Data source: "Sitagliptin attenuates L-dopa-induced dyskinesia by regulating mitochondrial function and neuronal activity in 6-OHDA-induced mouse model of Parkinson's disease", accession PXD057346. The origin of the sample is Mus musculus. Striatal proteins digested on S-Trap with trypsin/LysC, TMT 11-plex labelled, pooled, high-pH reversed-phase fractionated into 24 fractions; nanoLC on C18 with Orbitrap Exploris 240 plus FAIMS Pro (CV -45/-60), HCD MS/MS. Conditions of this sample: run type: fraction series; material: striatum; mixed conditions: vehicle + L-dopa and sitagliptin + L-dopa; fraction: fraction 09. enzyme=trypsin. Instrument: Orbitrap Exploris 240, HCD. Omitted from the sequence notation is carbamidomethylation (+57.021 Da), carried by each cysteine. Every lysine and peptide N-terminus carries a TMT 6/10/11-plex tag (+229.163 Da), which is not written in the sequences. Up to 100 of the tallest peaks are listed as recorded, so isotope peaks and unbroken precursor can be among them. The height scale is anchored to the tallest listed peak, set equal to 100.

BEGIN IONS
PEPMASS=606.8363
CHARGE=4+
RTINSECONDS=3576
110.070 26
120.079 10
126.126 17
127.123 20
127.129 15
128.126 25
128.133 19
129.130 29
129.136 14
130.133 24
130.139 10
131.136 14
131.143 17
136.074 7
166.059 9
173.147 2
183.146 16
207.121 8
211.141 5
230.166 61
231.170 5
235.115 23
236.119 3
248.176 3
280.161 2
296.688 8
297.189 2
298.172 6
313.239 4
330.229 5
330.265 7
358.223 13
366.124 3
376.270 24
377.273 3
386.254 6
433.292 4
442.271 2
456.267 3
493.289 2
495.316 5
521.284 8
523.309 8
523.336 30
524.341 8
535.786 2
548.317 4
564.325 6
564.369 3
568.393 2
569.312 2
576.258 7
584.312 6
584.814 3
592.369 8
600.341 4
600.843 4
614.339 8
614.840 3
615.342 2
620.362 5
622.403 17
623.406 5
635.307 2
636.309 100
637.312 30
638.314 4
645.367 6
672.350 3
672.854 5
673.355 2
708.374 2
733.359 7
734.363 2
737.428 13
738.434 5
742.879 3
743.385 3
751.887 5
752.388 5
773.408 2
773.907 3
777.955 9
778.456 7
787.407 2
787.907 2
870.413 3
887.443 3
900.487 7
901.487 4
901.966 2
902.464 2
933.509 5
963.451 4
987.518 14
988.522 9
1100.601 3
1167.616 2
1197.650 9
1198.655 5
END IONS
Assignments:
ion	m/z
y(1)	376.270
y(2)	523.336
y(3)	622.403
y(4)	737.428
y(5)	900.487
y(6)	987.518
y(7)	1100.601
y(8)	1197.650
y(9)++	777.955
b(1)	358.223
b(2)	521.284
b(3)	636.309
b(4)	733.359
b(5)	870.413
b(6)++	614.339
b(11)++	901.966
a(1)	330.229
a(2)	493.289
int PI-CO	183.146
int PH-CO	207.121
int PI	211.141
int PH	235.115
int PIS-H2O	280.161
int PIS	298.172
int SYD	366.124
int HK	495.316
int KPI	568.393
int PISYD	576.258
int PHK	592.369
immonium H	110.070
immonium F	120.079
immonium Y	136.074
whole tag	230.166
tag reporter	126.126
tag reporter	127.123
tag reporter	127.129
tag reporter	128.126
tag reporter	128.133
tag reporter	129.130
tag reporter	129.136
tag reporter	130.133
tag reporter	130.139
tag reporter	131.136
tag reporter	131.143
whole tag iso1	231.170
int PH iso1	236.119
y(1) iso1	377.273
y(2) iso1	524.341
b(6)++ iso1	614.840
b(6)++ iso2	615.342
y(3) iso1	623.406
b(3) iso1	637.312
b(3) iso2	638.314
b(4) iso1	734.363
y(4) iso1	738.434
y(9)++ iso1	778.456
y(5) iso1	901.487
b(11)++ iso1	902.464
y(6) iso1	988.522
y(8) iso1	1198.655
Candidate peptides: {"QYDPHKPISYDVFK": "99%"}
Modified residues: only the fixed ones | Monoisotopic mass: 2423.3458 Da | Error: -12.2 ppm | Intensity explained: 83% | Bond coverage: 13 of 13 | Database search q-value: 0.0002 | From protein: Diacylglycerol kinase gamma (Dgkg, Q91WG7) | Residues: 43-56 | Protein's organism: Mus musculus | Order not shown by the fragments: none